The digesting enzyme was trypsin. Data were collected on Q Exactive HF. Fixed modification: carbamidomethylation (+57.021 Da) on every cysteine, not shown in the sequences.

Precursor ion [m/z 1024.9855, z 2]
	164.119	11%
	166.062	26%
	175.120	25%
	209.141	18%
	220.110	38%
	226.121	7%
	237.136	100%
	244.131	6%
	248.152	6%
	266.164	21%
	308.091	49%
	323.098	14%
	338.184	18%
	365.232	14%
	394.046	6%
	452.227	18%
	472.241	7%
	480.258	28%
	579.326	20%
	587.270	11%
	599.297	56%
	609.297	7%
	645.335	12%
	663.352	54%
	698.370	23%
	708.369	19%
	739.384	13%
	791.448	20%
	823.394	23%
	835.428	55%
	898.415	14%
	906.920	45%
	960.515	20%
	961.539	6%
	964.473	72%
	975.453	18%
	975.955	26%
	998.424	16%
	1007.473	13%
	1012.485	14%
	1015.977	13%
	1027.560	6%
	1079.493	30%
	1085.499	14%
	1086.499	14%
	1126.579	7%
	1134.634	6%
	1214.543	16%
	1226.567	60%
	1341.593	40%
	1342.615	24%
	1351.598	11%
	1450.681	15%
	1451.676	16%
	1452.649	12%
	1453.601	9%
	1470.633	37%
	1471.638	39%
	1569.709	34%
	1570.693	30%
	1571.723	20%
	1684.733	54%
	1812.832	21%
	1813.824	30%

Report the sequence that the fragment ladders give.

Precursor m/z 1024.9855, charge 2+, neutral mass 2047.956 Da.

y series (read from the C-terminus; start 19.018, water plus a proton):
y1 175.120: +156.102 = R
y2 338.184: +163.064 = Y
y3 452.227: +114.043 = N
y4 599.297: +147.070 = F
y5 698.370: +99.073 = V
y6 835.428: +137.058 = H
y7 964.473: +129.045 = E
y8 1079.493: +115.020 = D
y9 1226.567: +147.074 = F
y10 1341.593: +115.026 = D
y11 1470.633: +129.040 = E
y12 1569.709: +99.076 = V
y13 1684.733: +115.024 = D
y14 1812.832: +128.099 = K
Last y -> MH+ (whole peptide): 236.13 = a gap (could be H + V, in either order)

In the b series, reading runs from the N-terminus and begins at a proton (1.007):
b2 237.136: +236.129 = a gap (could be H + V, in either order)
b3 365.232: +128.096 = K
b4 480.258: +115.026 = D
b5 579.326: +99.068 = V
b6 708.369: +129.043 = E
b7 823.394: +115.025 = D
b9 1085.499: +262.105 = a gap (could be D + F, in either order)
b10 1214.543: +129.044 = E
b11 1351.598: +137.055 = H
b12 1450.681: +99.083 = V

What the steps support is [236.129 Da]KDVEDFDEHVFNYR; they leave the rest open.

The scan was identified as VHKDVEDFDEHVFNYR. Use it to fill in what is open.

236.129: VH, 236.127 by calculation
Total: 2047.939 Da calculated, 2047.956 Da from the precursor.

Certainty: confident, 99%
Explained peaks: [(175.120, "y1"), (338.184, "y2"), (452.227, "y3"), (599.297, "y4"), (698.370, "y5"), (835.428, "y6"), (964.473, "y7"), (1079.493, "y8"), (1226.567, "y9"), (1341.593, "y10"), (1470.633, "y11"), (1569.709, "y12"), (1684.733, "y13"), (1812.832, "y14"), (906.920, "y14++"), (975.453, "y15++"), (237.136, "b2"), (365.232, "b3"), (480.258, "b4"), (579.326, "b5"), (708.369, "b6"), (823.394, "b7"), (1085.499, "b9"), (1214.543, "b10"), (1351.598, "b11"), (1450.681, "b12"), (1453.601, "y11-NH3"), (898.415, "y14-NH3++"), (209.141, "a2"), (1015.977, "precursor-H2O++"), (244.131, "int(KD)"), (266.164, "int(HK)"), (472.241, "int(KDVE)"), (975.955, "y15++ M+1"), (1086.499, "b9 M+1"), (1451.676, "b12 M+1"), (1471.638, "y11 M+1"), (1813.824, "y14 M+1")]